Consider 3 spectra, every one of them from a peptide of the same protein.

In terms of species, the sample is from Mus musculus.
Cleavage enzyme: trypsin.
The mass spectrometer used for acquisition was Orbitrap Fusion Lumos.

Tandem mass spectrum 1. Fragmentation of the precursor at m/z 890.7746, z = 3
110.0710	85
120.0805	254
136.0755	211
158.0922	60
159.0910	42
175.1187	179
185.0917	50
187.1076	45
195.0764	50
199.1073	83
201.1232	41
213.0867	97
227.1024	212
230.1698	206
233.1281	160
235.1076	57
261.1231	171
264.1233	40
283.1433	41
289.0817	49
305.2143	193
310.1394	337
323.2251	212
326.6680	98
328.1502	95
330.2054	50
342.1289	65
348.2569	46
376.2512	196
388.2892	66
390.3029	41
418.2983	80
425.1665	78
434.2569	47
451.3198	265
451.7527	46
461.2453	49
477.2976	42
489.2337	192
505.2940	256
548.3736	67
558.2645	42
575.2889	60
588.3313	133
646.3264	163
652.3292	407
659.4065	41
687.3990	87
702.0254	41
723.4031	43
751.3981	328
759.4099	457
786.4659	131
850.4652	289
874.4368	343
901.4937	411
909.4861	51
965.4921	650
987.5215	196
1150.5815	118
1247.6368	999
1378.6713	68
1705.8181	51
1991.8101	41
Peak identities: 136.0755 is immonium Y, 158.0922 is y1-NH3, 175.1187 is y1, 185.0917 is DP-CO internal, 199.1073 is PE-CO internal, 213.0867 is DP internal, 227.1024 is PE internal, 233.1281 is PY-CO internal, 261.1231 is PY internal, 305.2143 is whole tag, 310.1394 is PET-H2O internal, 328.1502 is PET internal, 342.1289 is DPE internal, 348.2569 is a1, 376.2512 is b1, 461.2453 is y4, 477.2976 is a2, 489.2337 is PYLD internal, 505.2940 is b2, 558.2645 is y5-NH3, 575.2889 is y5, 588.3313 is b3-CH4SO, 646.3264 is y6, 652.3292 is b3, 687.3990 is b4-CH4SO, 723.4031 is a4, 751.3981 is b4, 759.4099 is y7, 786.4659 is b5-CH4SO, 850.4652 is b5, 874.4368 is y8, 901.4937 is b6-CH4SO, 965.4921 is b6, 987.5215 is y9, 1150.5815 is y10, 1247.6368 is y11, 1378.6713 is y12, 1705.8181 is y15
Rank 1: [TMTpro]-AEM[Oxidation]VVDPETMPYLDIANQTGR
Match confidence: 0.99

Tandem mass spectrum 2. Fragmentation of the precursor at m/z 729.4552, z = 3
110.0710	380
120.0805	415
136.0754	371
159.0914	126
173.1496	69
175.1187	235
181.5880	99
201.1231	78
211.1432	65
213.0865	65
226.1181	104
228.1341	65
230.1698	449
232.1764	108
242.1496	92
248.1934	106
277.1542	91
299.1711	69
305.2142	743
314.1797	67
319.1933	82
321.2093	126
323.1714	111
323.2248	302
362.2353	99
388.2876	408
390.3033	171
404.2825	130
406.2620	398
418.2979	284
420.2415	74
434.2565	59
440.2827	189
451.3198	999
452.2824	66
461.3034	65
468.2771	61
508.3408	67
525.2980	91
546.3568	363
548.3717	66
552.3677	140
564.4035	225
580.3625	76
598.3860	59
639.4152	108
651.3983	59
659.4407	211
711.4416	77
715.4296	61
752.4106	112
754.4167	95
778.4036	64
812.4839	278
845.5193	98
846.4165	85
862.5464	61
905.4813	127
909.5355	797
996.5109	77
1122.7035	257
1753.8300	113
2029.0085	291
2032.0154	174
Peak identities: 136.0754 is immonium Y, 159.0914 is immonium W, 305.2142 is whole tag, 390.3033 is a1, 418.2979 is b1, 451.3198 is y1, 546.3568 is b2, 552.3677 is y2, 639.4152 is b5(2+), 659.4407 is b3, 715.4296 is y3, 812.4839 is y4, 845.5193 is b4, 909.5355 is y5
Rank 1: [TMTpro]-IQLWK[TMTpro]PPYTK[TMTpro]
Match confidence: 0.99

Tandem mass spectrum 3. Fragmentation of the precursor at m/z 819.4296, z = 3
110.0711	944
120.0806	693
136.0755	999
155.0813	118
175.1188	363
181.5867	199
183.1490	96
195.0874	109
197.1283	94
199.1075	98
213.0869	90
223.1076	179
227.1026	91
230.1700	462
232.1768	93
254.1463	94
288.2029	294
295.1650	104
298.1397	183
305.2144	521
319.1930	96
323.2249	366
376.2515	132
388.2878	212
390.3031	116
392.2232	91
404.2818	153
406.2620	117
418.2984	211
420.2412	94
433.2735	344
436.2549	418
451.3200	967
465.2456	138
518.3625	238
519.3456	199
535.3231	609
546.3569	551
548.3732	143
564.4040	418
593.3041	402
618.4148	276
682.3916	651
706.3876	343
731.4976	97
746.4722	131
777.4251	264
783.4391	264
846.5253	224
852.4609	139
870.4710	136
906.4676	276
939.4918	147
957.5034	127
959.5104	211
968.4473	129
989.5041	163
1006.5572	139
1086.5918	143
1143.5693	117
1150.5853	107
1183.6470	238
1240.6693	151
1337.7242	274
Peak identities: 120.0806 is immonium F, 136.0755 is immonium Y, 305.2144 is whole tag, 451.3200 is y1, 465.2456 is b1, 564.4040 is y2, 593.3041 is b2, 706.3876 is b3, 777.4251 is b4, 906.4676 is b5, 989.5041 is b6-H2O
Rank 1: [TMTpro]-C[Carbamidomethyl]QIAETFGFQENYIK[TMTpro]
Match confidence: 0.99

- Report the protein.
  NEDD8 ultimate buster 1 (Nub1, P54729).

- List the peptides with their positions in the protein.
  IQLWKPPYTK (20-29), CQIAETFGFQENYIK (115-129), AEMVVDPETMPYLDIANQTGR (201-221).

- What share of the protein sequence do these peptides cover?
  7% coverage, from 46 of 614 residues.